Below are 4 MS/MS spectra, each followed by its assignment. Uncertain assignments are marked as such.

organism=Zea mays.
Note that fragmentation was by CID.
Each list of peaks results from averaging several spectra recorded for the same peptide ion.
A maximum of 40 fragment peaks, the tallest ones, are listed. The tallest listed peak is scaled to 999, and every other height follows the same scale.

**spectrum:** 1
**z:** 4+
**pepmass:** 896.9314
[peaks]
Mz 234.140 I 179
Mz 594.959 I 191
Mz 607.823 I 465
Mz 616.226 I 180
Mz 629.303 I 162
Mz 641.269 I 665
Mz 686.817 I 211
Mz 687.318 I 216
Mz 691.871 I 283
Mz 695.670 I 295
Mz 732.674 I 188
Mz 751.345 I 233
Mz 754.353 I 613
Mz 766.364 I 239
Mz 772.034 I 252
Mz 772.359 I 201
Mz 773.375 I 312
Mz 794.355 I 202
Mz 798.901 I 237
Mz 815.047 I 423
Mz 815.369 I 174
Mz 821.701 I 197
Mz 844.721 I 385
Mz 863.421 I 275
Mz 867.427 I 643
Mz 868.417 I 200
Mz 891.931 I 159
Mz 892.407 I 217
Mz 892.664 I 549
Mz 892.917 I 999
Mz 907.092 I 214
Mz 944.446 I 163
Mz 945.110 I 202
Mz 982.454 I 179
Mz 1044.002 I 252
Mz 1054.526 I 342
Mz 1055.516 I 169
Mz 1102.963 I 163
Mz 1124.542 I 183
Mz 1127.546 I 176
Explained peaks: y15-18^2 (892.917), y5 (641.269), y7 (867.427), y6 (754.353), prec-17^4 (892.664), b11^2 (607.823), b24^3 (844.721), b20^3 (695.670), b13^2 (691.871), b16^2 (863.421), b22^3 (772.034), prec-18^4 (892.407), y11^2 M+1 (687.318), y11^2 (686.817), y13^2 (794.355), b22^3 M+1 (772.359), y7 M+1 (868.417), b17^3 (594.959), y9 (1124.542), int. PDMGTN (616.226), y2 (234.140), b26^3 (944.446), b17^2 (891.931)
Candidates, best first:
1. IHDLIGIHTDVPAPDMGTNSQTM(+15.99)AWILDEYSK, very likely, 90%
Calculated monoisotopic mass: 3583.6963 Da | Backbone bonds with an ion: 14 of 31 | Organism: Zea mays

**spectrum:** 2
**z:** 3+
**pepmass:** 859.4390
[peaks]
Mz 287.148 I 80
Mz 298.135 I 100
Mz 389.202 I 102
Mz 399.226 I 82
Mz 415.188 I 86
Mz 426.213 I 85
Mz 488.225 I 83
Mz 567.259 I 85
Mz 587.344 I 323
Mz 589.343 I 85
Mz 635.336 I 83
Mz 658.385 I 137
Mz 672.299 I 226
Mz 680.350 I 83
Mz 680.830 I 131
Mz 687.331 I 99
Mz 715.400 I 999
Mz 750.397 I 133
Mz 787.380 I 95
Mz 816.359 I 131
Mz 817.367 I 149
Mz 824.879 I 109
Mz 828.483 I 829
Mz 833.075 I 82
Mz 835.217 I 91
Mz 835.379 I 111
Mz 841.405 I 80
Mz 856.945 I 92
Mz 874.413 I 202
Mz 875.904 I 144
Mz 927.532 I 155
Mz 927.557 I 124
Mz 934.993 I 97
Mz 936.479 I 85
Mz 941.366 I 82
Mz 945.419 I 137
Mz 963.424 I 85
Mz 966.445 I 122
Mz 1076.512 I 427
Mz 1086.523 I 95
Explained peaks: y7 (715.400), y8 (828.483), b11 (1076.512), y5 (587.344), b9-18 (874.413), b8-18 (817.367), y6 (658.385), b10-18 (945.419), y9 (927.557), b8 (835.379), y3 (389.202), b10 (963.424)
Candidates, best first:
1. ITDEFTGAGAIGQVC(+57.02)Q(+0.98)VIGAVVDVR, likely, 75%
2. ITDEFTGAGAIGQ(+0.98)VC(+57.02)QVIGAVVDVR, long shot, 15%
Organism: Zea mays

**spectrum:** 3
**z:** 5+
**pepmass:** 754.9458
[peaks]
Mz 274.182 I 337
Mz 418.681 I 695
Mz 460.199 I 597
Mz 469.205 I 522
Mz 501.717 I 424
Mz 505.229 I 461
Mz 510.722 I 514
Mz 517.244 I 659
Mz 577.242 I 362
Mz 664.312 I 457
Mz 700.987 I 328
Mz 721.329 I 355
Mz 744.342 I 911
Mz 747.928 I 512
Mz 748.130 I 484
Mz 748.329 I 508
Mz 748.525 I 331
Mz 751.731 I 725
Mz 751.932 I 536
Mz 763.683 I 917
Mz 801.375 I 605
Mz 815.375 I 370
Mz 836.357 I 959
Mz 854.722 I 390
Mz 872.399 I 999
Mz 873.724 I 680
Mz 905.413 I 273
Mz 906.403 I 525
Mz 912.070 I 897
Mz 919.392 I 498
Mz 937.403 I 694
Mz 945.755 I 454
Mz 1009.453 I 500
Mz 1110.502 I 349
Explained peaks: y8 (872.399), b7 (836.357), y21^3 (763.683), y6 (744.342), b7^2 (418.681), b8 (937.403), y24^3 (873.724), b4 (517.244), y22^3 (801.375), b8-18^2 (460.199), b8^2 (469.205), b9-18^2 (510.722), y9 (1009.453), b8-18 (919.392), y9^2 (505.229), b5 (664.312), y23^3 (854.722), y7 (815.375), b6 (721.329), y10 (1110.502), y2 (274.182), y19^3 (700.987), y16^2 (905.413)
Candidates, best first:
1. HLHEFGDTTNGC(+57.02)ISTGPHFNPNNLTHGAPEDEVR, near certain, 99%
Calculated monoisotopic mass: 3769.6928 Da | Backbone bonds with an ion: 17 of 33

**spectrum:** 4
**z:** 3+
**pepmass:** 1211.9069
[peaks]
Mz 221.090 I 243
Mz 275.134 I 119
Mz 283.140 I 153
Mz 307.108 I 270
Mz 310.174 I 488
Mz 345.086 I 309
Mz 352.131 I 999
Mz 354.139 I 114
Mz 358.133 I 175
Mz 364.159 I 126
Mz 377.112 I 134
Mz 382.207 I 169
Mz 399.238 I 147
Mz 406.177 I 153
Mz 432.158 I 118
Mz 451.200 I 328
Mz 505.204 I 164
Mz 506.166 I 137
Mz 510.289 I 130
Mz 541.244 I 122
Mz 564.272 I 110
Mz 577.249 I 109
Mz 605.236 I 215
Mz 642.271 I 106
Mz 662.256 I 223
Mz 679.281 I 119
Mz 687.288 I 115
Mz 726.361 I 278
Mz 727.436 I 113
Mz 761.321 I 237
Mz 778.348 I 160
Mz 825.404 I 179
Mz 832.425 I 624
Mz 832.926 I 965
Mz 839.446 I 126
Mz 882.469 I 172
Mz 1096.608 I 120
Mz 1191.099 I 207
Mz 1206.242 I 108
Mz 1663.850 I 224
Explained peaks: b3 (352.131), y15^2 M+1 (832.926), y15^2 (832.425), y2 (310.174), b4 (451.200), y6 (726.361), b2 (221.090), b8-17 (761.321), y15 (1663.850), b7-17 (662.256), b6-17 (605.236), y22^2 (1191.099), b8 (778.348), int. C(+57.02)DT (377.112), y4 (510.289), y7 (839.446), b7 (679.281), int. GVC(+57.02)D (432.158)
Candidates, best first:
1. GYMVGNGVC(+57.02)DTVFDGN(+0.98)ALVPFAHGMALISESIYK, very likely, 90%
Calculated monoisotopic mass: 3632.6990 Da | Backbone bonds with an ion: 11 of 33